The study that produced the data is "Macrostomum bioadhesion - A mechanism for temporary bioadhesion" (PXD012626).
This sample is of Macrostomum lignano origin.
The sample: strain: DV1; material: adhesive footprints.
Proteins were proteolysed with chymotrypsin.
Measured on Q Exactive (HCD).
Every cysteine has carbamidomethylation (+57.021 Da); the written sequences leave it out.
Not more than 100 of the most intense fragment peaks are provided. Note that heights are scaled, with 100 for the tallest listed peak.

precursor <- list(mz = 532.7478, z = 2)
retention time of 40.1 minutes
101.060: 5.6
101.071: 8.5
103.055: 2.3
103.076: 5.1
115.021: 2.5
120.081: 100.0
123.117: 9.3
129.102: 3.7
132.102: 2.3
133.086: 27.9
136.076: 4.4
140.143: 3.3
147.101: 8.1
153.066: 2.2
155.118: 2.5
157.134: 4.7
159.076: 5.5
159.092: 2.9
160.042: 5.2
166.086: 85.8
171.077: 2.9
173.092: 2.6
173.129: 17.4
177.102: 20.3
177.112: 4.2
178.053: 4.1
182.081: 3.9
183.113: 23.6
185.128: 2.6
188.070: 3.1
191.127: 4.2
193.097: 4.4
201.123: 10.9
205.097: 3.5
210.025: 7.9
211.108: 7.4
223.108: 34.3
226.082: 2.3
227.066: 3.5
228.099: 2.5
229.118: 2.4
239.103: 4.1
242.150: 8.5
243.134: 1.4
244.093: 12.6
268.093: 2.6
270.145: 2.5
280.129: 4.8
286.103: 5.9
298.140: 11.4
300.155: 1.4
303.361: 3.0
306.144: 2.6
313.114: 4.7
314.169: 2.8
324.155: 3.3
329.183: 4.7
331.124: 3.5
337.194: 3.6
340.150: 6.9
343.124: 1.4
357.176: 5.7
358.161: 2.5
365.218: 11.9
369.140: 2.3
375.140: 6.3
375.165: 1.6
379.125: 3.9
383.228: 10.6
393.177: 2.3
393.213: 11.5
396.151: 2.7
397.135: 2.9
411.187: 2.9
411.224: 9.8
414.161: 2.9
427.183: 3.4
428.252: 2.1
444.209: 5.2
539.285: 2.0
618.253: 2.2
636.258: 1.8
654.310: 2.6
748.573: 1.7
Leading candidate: (pyro)-QVSLQDSTGF
Assignment confidence: 0.99
Precursor error: -1.1 ppm | Bond coverage: 8 of 9 | Precursor neutral mass: 1063.481 Da
Ion assignments: 120.081 imm F, 166.086 y1, 223.108 y2, 183.113 a2, 173.129 internal SL-28, 244.093 internal QD, 393.213 b4-18, 298.140 b3, 201.123 internal SL, 383.228 a4, 411.224 b4, 101.071 imm Q, 242.150 internal LQ, 211.108 b2, 357.176 internal LQD, 159.076 internal TG, 444.209 internal SLQD, 280.129 b3-18, 313.114 internal QDS-18, 329.183 internal SLQ, 193.097 b2-18, 331.124 internal QDS, 205.097 y2-18, 324.155 y3, 411.187 y4, 306.144 y3-18, 654.310 b6, 270.145 a3, 393.177 y4-18, 428.252 internal VSLQ, 539.285 b5, 636.258 y6-18